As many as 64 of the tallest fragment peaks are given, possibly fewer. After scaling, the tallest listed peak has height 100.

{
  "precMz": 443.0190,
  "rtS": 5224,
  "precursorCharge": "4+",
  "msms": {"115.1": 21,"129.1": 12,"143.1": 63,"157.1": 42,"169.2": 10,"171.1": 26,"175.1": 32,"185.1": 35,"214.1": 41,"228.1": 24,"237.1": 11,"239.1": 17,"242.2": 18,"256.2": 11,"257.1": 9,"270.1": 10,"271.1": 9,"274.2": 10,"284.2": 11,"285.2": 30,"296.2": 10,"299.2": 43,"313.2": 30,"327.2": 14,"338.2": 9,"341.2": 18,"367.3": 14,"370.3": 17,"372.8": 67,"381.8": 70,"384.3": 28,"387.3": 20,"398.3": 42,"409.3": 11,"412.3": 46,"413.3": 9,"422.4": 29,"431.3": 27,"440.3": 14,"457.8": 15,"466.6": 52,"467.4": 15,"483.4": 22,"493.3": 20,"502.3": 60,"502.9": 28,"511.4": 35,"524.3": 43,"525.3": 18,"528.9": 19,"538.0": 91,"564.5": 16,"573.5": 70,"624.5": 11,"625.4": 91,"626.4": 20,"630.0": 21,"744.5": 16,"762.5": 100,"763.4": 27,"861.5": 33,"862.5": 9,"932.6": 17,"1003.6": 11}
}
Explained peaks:
- 762.5: y6
- 625.4: y5
- 538.0: y10 2+
- 381.8: y6 2+
- 573.5: y11 2+
- 143.1: a2
- 502.3: y9 2+
- 412.3: b5
- 524.3: y4
- 157.1: y1-H2O
- 511.4: b6
- 861.5: y7
- 175.1: y1
- 431.3: y7 2+
- 763.4: y6 isotope
- 171.1: b2
- 483.4: a6
- 630.0: y12 2+
- 626.4: y5 isotope
- 387.3: y3
- 493.3: b6-H2O or y9-H2O 2+
- 525.3: y4 isotope
- 370.3: y3-NH3
- 932.6: y8
- 744.5: y6-H2O
- 624.5: b7
- 256.2: a3 or y2-H2O
- 284.2: b3
- 1003.6: y9
- 274.2: y2
- 413.3: b5 isotope
- 862.5: y7 isotope
Ranked matches:
1) VAIAGVLAAAAVHTHLVR, probability 99%
Modified residues: none; Calculated mass: 1768.0472 Da; Bond coverage: 15 of 17; Neutral mass: 1768.047 Da; Stretches of unproven order: V1-A2, A4-G5

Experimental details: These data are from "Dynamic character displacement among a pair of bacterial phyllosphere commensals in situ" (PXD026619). Species in the dataset: Rhizobium sp. Leaf68 and Sphingomonas sp. Leaf257. The proteins underwent trypsin digestion. Setup: Orbitrap Fusion, HCD. Fragment tolerance: 0.5 m/z.